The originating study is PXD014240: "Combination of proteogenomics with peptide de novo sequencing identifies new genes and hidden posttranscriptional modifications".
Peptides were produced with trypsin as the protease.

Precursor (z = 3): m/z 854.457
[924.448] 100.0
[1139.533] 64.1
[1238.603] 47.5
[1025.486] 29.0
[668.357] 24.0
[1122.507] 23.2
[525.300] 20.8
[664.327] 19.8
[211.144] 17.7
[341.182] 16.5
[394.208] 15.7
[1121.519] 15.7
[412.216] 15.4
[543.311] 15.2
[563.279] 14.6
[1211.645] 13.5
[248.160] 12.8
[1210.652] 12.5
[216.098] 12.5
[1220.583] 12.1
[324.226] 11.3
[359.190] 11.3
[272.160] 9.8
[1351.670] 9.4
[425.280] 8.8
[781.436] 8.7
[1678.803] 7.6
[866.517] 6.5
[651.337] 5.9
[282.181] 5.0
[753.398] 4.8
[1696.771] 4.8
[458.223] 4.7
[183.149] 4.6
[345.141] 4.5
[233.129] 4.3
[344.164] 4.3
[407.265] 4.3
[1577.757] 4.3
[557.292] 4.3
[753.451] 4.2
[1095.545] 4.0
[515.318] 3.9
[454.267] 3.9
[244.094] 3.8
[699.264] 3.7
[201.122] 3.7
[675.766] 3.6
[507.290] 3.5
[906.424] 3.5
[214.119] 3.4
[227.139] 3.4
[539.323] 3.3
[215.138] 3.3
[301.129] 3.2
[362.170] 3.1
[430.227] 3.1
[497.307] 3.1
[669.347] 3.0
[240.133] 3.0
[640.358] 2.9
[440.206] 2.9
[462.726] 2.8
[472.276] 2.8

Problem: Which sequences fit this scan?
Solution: TGLSLAPLITNEIVNTPYTWETK
Estimated probability: 99%

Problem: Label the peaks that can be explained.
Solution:
y2 248.160
y4 563.279
y5 664.327
y7 924.448
y7++ 462.726
y8 1025.486
y9 1139.533
y10 1238.603
y11 1351.670
b3 272.160
b4 359.190
b5 472.276
b6 543.311
b7 640.358
b8 753.451
b12 1210.652
y7-H2O 906.424
y9-H2O 1121.519
y9-NH3 1122.507
y10-H2O 1220.583
y13-NH3 1577.757
y14-NH3 1678.803
b4-H2O 341.182
b5-H2O 454.267
b6-H2O 525.300
a6 515.318
int(PL-CO) 183.149
int(LS) 201.122
int(PL) 211.144
int(VN) 214.119
int(IT) 215.138
int(TN) 216.098
int(NE) 244.094
int(LAP) 282.181
int(PLI) 324.226
int(TNE) 345.141
int(TPY) 362.170
int(VNTP) 412.216
int(ITNE) 458.223
int(PLITNE) 668.357
b12 isotope 1211.645

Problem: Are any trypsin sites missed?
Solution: No missed cleavages.

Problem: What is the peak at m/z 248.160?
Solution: The peak at m/z 248.160 is assigned to y2, which represents the last 2 residues (TK), charge 1+.

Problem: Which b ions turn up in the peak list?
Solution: b3, b4, b5, b6, b7, b8 and b12.